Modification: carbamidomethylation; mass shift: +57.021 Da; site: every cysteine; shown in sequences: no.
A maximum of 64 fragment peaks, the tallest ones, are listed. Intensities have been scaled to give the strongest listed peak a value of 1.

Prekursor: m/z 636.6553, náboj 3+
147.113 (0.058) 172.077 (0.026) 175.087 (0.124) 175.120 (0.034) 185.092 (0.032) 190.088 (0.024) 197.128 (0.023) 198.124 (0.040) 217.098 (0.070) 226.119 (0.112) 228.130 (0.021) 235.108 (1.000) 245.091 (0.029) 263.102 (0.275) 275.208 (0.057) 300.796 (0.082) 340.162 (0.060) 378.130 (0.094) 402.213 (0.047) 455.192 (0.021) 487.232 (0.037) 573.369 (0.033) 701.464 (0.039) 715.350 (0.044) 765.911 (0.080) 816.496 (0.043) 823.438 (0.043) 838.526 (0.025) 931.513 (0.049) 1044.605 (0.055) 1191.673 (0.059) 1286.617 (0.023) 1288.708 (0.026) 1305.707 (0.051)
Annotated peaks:
ion	m/z
y1 +K	147.11
y2 +K	275.21
y5 +GQL	573.37
y6 +K	701.46
y7 +D	816.50
y8 +D	931.51
y9 +L	1044.61
y10 +F	1191.67
y11 +N	1305.71
y13(2+) +PQ	765.91
y14(2+) +D	823.44
b2 +DF	263.10
b3 +D	378.13
y11-NH3	1288.71
b2-H2O	245.09
a2	235.11
internal PQ-CO	198.12
internal PQ	226.12
internal PQN	340.16
internal PQNF	487.23
Peptide candidates:
1) DFDPQNFLDDKGQLKK [99%]
Calculated monoisotopic mass: 1906.9425 Da
Precursor mass error: +0.8 ppm
Share of listed intensity explained: 79%
Bond coverage: 11 of 15
Measured neutral mass: 1906.944 Da
Residues the ladder does not order: D1-F2, P4-Q5, G12-L14

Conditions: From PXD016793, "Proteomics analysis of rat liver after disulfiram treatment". The sample material stems from Rattus norvegicus. Sample details: strain: Sprague-Dawley; material: liver; treatment: disulfiram; dose: 100 mg/kg body weight; medium: standard diet; time: 12 weeks. Protein digestion was performed with trypsin. Mass spectrometer Q Exactive, fragmentation HCD.